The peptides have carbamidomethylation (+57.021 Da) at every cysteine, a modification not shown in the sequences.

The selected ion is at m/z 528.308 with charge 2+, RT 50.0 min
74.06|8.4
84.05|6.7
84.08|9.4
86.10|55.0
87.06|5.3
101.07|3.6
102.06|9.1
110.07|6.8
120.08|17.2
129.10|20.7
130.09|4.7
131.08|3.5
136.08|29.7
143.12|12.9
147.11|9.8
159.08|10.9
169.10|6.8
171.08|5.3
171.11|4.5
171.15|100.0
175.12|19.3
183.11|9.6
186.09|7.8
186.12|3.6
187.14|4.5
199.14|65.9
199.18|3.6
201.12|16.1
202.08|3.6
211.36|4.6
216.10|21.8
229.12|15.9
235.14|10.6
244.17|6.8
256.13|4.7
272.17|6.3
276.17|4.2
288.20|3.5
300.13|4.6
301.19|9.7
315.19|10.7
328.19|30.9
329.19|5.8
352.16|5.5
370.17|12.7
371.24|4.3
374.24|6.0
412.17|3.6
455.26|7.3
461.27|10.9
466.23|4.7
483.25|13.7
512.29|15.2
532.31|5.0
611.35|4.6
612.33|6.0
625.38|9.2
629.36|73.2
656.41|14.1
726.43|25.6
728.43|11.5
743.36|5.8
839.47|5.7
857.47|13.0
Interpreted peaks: 147.11 y(1) +K, 374.24 y(3) +NL, 461.27 y(4) +S, 532.31 y(5) +A, 629.36 y(6) +P, 315.19 y(6)^2+, 728.43 y(7) +V, 857.47 y(8) +E, 199.14 b(2) +VV, 328.19 b(3) +E, 129.10 y(1)-18, 130.09 y(1)-17, 611.35 y(6)-18, 612.33 y(6)-17, 171.15 a(2), 131.08 internal AS-28, 159.08 internal AS, 169.10 internal PA, 201.12 internal VE-28, 202.08 internal SN, 229.12 internal VE, 256.13 internal PAS, 370.17 internal PASN, 483.25 internal PASNL, 84.05 E-18 immonium, 84.08 K-17 immonium, 86.10 L/I immonium, 87.06 N immonium, 102.06 E immonium, 329.19 b(3) M+1
Candidate: VVEVPASNLK (confidence 99%)
Chemical formula: C47H82N12O15; Calculated monoisotopic mass: 1054.6023 Da; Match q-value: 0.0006; Observed mass: 1054.601 Da; Order taken from the database: N8-L9

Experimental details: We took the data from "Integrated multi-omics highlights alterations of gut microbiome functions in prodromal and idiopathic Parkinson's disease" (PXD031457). Cleaved with trypsin. Tandem mass spectra were obtained on Q Exactive HF.